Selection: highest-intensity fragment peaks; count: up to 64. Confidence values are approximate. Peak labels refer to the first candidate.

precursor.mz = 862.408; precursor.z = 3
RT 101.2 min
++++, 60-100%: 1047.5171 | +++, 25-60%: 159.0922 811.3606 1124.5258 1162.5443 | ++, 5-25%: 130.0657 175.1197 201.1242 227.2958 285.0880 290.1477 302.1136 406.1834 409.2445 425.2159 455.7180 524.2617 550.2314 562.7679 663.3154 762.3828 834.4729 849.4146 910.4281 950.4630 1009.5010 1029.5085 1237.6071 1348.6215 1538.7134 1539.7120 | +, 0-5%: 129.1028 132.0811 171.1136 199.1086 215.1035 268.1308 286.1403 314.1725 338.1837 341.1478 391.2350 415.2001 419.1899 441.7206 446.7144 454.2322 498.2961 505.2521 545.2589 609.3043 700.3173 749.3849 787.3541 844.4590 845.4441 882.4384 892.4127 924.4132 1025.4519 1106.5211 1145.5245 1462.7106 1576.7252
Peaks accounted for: y1 +R 175.1197, y2 +D 290.1477, y3 +E 419.1899, y4 +M 550.2314, y5 +I 663.3154, y6 +V 762.3828, y7 +S 849.4146, y8 +T 950.4630, y9 +P 1047.5171, y9(2+) 524.2617, y10 +D 1162.5443, y11 +W 1348.6215, y13 +DI 1576.7252, b2 +VT 201.1242, b3 +H 338.1837, b4 +S 425.2159, b6 +PS 609.3043, b8 +SD 811.3606, b8(2+) 406.1834, b9 +V 910.4281, b9(2+) 455.7180, b10 +V 1009.5010, b10(2+) 505.2521, b11 +D 1124.5258, b11(2+) 562.7679, b12 +I 1237.6071, b14 +WD 1538.7134, y9-18 1029.5085, y10-17 1145.5245, b9-18 892.4127, b9-18(2+) 446.7144, b11-18 1106.5211, a9 882.4384, int(PT-28) 171.1136, int(PT) 199.1086, int(DV) 215.1035, int(PTS-18) 268.1308, int(PTS) 286.1403, int(WD) 302.1136, int(DVV) 314.1725, int(DIW) 415.2001, int(PTSVI) 498.2961, immonium W 159.0922, b14 M+1 1539.7120
Candidate peptides:
1. VTHSPSSDVVDIWDPTSVIMEDR (0.99)
Modifications: none
Chemical formula: C111H173N29O40S
Calculated monoisotopic mass: 2584.2115 Da
Bond coverage: 19 of 22
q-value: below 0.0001
Precursor neutral mass: 2584.202 Da
Order not shown by the fragments: V1-T2, P5-S6, S7-D8

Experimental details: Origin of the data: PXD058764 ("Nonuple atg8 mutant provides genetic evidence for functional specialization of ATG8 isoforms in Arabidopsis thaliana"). The sample was taken from Arabidopsis thaliana. Sample details: strain: Col-0; material: seedlings, 7-day-old; extract: streptavidin pull-down of biotinylated proteins, on-bead trypsin digest. The enzyme used for digestion was trypsin. Instrument and fragmentation method: Orbitrap Exploris 480, HCD.